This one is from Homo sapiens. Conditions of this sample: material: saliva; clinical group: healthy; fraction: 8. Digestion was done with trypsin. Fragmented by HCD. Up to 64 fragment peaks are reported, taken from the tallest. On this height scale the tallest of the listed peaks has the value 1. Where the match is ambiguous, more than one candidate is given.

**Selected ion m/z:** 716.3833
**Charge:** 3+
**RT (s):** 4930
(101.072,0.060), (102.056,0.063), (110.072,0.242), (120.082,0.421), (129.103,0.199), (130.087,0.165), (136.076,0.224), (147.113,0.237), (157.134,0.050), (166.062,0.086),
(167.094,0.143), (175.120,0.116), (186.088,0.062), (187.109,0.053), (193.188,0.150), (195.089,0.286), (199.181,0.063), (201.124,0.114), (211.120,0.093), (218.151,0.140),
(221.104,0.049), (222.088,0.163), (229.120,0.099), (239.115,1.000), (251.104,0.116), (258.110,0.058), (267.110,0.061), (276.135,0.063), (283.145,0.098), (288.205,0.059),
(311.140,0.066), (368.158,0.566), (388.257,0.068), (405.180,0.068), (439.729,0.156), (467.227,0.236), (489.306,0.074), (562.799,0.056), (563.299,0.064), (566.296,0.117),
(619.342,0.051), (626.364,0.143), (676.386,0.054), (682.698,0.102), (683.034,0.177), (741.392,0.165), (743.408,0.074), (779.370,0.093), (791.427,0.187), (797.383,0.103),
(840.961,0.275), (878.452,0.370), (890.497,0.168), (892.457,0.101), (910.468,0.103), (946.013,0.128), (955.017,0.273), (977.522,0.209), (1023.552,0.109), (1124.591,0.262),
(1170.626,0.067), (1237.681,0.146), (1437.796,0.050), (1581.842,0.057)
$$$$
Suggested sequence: THEVVGSSLLFVHDHTGLAK, very high, 99%
PTMs: none | Monoisotopic mass: 2146.1171 Da | Intensity explained: 78% | Species: Homo sapiens | Order taken from the database: G6-S7, G17-L18
Fragment assignments: 102.056 Imm-E | 110.072 Imm-H | 120.082 Imm-F | 129.103 y1-H2O | 130.087 y1-NH3 | 147.113 y1 | 201.124 y2-NH3 | 211.120 a2 | 218.151 y2 | 221.104 b2-H2O | 229.120 int. EV | 239.115 b2 | 267.110 int. HE | 368.158 b3 | 388.257 y4 | 439.729 y8++ | 467.227 b4 | 489.306 y5 | 562.799 y10++ | 563.299 y10++ 13C | 566.296 b5 | 619.342 y11++ | 626.364 y6 | 682.698 y19+++ | 683.034 y19+++ 13C | 741.392 y7 | 779.370 b8-H2O | 791.427 y15++ | 797.383 b8 | 840.961 y16++ | 878.452 y8 | 890.497 y17++ | 892.457 b9-H2O | 910.468 b9 | 946.013 y18-H2O++ | 955.017 y18++ | 977.522 y9 | 1023.552 b10 | 1124.591 y10 | 1170.626 b11 | 1237.681 y11 | 1437.796 y13 | 1581.842 y15